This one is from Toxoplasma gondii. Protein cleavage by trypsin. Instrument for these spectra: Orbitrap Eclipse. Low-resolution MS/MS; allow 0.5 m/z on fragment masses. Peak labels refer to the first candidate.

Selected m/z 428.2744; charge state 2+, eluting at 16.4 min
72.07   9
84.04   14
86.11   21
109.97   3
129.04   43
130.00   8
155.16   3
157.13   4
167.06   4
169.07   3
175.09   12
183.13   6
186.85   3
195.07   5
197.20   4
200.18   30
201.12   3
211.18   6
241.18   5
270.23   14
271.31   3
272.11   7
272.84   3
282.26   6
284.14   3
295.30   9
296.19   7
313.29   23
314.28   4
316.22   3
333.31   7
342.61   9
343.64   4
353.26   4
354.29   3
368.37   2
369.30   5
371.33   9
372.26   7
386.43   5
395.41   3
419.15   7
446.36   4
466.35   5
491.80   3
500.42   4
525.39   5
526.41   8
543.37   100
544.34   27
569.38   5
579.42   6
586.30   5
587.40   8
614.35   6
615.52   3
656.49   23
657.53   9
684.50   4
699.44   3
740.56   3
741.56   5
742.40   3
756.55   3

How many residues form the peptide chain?
A total of 8 residues.

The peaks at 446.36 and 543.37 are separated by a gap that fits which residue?
Observed 97.01, residue mass 97.05, matched to proline (P).

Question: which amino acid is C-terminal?
Arginine, written R.

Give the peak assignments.
immonium L/I at 86.11, y(1)-H2O at 157.13, y(1) at 175.09, b(2)-NH3 at 183.13, b(2) at 200.18, b(3)-H2O at 295.30, b(3) at 313.29, y(3)-NH3 at 316.22, y(3) at 333.31, y(4) at 446.36, y(5)-H2O at 525.39, y(5) at 543.37, y(5) isotope at 544.34, y(6) at 656.49, y(6) isotope at 657.53

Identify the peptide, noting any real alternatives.
AKIPLASR
Assignment confidence: 0.98

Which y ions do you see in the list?
y1, y3, y4, y5 and y6.

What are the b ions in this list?
b2 and b3.